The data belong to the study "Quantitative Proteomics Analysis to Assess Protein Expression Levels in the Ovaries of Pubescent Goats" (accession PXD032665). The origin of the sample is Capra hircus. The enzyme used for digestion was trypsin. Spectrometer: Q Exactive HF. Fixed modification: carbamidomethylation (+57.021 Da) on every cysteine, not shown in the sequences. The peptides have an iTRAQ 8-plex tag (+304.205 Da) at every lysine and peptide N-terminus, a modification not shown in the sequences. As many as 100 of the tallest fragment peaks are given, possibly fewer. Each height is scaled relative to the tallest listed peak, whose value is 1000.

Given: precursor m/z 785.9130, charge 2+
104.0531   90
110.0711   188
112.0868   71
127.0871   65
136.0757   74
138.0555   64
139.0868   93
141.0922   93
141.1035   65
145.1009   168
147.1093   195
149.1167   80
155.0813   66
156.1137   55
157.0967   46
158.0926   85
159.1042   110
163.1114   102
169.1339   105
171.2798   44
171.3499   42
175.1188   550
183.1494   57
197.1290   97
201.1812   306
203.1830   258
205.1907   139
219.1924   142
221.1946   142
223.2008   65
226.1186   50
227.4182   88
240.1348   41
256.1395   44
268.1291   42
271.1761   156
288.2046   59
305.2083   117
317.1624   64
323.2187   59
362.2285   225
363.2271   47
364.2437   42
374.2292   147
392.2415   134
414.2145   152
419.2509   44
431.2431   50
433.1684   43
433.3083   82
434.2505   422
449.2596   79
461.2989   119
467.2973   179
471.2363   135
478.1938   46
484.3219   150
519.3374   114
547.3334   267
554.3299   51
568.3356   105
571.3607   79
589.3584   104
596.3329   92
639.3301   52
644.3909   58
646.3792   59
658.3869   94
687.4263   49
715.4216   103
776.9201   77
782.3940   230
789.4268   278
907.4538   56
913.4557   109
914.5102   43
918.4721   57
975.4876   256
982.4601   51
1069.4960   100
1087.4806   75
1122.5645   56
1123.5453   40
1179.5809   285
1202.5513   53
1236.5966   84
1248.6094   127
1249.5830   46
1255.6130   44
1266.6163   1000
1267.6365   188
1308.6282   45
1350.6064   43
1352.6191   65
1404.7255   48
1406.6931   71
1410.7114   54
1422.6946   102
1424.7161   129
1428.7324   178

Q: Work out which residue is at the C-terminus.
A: Arginine (R).

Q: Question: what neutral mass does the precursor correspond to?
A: It comes to 1569.811 Da, via (m/z − 1.00728) × 2.

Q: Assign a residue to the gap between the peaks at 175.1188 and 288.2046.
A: The residue matching the gap of 113.0858 is leucine or isoleucine (L/I), residue mass 113.0841.

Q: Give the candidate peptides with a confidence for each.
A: SGFGEMSSPVIR
Conf.: 0.99

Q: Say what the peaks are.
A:
175.1188  y1
1179.5809  y11
789.4268  y7
975.4876  y9
782.3940  b5
467.2973  y4-NH3
271.1761  y2-NH3
484.3219  y4
392.2415  b1
913.4557  b6
568.3356  a3
1069.4960  b8-H2O
658.3869  y6
596.3329  b3
104.0531  imm M
158.0926  y1-NH3
571.3607  y5
449.2596  b2
776.9201  precursor-H2O^2
112.0868  imm R-NH3
288.2046  y2
918.4721  y8
1122.5645  y10
982.4601  b7-H2O
554.3299  y5-NH3
364.2437  a1

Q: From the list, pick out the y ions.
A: y1, y2, y4, y5, y6, y7, y8, y9, y10 and y11.

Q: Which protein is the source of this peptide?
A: Nuclear pore complex protein (NUP107, A0A452G9U2), residues 4 to 15; it is shared, with other genes numbering 2.